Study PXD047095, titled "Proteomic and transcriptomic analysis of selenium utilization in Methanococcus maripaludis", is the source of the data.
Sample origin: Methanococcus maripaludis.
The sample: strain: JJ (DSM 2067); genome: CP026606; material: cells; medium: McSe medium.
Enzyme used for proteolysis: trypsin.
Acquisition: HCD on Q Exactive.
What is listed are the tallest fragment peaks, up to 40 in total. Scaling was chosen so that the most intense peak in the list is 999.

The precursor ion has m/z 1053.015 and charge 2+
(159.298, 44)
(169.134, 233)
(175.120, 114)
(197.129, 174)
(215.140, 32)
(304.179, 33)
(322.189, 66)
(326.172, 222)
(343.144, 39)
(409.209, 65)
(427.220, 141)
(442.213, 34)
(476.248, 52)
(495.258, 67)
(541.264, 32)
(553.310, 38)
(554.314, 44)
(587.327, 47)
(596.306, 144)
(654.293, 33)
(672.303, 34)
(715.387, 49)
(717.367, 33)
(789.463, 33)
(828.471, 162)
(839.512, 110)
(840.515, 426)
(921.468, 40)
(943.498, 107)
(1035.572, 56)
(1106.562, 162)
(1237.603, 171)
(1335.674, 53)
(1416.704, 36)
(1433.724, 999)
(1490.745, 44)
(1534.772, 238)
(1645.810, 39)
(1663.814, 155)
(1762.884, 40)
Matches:
* GGMPVETPVMYDLQNNAIR: 99%
Formula: C90H145N25O29S2 | Calculated mass: 2104.0081 Da | Matched intensity: 71% | Bonds covered: 11 of 18 | Taxon: Methanococcus maripaludis | Observed mass: 2104.015 Da
Ion assignments:
- y1, 175.120
- y5, 587.327
- y6, 715.387
- y7, 828.471
- y8, 943.498
- y9, 1106.562
- y10, 1237.603
- y12, 1433.724
- y12²⁺, 717.367
- y13, 1534.772
- y14, 1663.814
- y15, 1762.884
- b4, 343.144
- b5, 442.213
- b7, 672.303
- y12-NH3, 1416.704
- y14-H2O, 1645.810
- y16-H2O²⁺, 921.468
- b7-H2O, 654.293
- internal-PV-CO, 169.134
- internal-PV, 197.129
- internal-PVE, 326.172
- internal-PVET, 427.220